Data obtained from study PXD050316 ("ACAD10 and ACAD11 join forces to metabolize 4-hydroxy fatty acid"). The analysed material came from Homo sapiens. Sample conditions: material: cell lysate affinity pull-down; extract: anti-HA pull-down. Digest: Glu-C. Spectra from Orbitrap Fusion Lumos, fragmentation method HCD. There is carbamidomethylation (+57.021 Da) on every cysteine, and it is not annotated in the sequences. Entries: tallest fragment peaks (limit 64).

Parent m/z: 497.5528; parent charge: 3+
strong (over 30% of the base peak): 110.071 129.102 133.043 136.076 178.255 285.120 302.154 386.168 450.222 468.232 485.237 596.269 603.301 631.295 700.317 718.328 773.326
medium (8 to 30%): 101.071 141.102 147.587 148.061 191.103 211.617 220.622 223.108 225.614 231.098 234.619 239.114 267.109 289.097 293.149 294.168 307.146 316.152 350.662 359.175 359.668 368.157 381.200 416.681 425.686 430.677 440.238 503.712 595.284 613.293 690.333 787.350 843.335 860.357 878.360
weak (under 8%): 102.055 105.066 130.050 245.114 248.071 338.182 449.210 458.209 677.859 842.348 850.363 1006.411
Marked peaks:
- 148.061: y1
- 285.120: y2
- 386.168: y3
- 485.237: y4
- 613.293: y5
- 773.326: y6
- 860.357: y7
- 294.168: b2
- 147.587: b2^2
- 381.200: b3
- 191.103: b3^2
- 468.232: b4
- 234.619: b4^2
- 631.295: b5
- 316.152: b5^2
- 718.328: b6
- 359.668: b6^2
- 878.360: b7
- 1006.411: b8
- 503.712: b8^2
- 130.050: y1-H2O
- 267.109: y2-H2O
- 368.157: y3-H2O
- 595.284: y5-H2O
- 596.269: y5-NH3
- 842.348: y7-H2O
- 843.335: y7-NH3
- 450.222: b4-H2O
- 225.614: b4-H2O^2
- 700.317: b6-H2O
- 350.662: b6-H2O^2
- 440.238: a4
- 603.301: a5
- 690.333: a6
- 850.363: a7
- 239.114: int TH
- 248.071: int SC
- 289.097: int CQ
- 338.182: int VTH
- 101.071: imm(Q)
- 102.055: imm(E)
- 110.071: imm(H)
- 133.043: imm(C(cam))
- 136.076: imm(Y)
Leading candidate: RHSSYSCQVTHE
ID confidence: 0.99
Mass error: -0.2 ppm; Explained intensity: 78%; Backbone bonds with an ion: 10 of 11; Precursor neutral mass: 1489.637 Da